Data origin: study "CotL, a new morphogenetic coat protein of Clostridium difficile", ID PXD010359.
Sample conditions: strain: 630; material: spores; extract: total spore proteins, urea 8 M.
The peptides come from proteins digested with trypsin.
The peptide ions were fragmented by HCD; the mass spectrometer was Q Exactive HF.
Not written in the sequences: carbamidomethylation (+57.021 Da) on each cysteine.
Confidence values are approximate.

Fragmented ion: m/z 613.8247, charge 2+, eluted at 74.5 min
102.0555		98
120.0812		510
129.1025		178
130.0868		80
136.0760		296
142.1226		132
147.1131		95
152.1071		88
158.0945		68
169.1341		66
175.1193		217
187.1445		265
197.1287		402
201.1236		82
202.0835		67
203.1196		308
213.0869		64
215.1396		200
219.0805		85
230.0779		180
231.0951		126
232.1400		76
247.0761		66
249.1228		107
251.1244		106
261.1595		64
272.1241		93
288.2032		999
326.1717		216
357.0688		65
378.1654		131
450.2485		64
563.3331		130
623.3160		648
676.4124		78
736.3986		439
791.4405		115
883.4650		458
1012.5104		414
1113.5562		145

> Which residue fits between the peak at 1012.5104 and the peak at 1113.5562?
A difference of 101.0458 is observed; it matches threonine (T), residue mass 101.0477.

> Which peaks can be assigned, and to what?
mz,ion
175.1193,y1
288.2032,y2
623.3160,y5
736.3986,y6
883.4650,y7
1012.5104,y8
1113.5562,y9
215.1396,b2
158.0945,y1-NH3
197.1287,b2-H2O
326.1717,b3-H2O
187.1445,a2
261.1595,internal-FL
378.1654,internal-TEF
102.0555,imm. E
120.0812,imm. F
136.0760,imm. Y

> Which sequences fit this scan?
  LTEFLGYDIR: 99%

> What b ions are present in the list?
b2.

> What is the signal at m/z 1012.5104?
m/z 1012.5104 corresponds to y8, i.e. the last 8 residues (EFLGYDIR), charge 1+.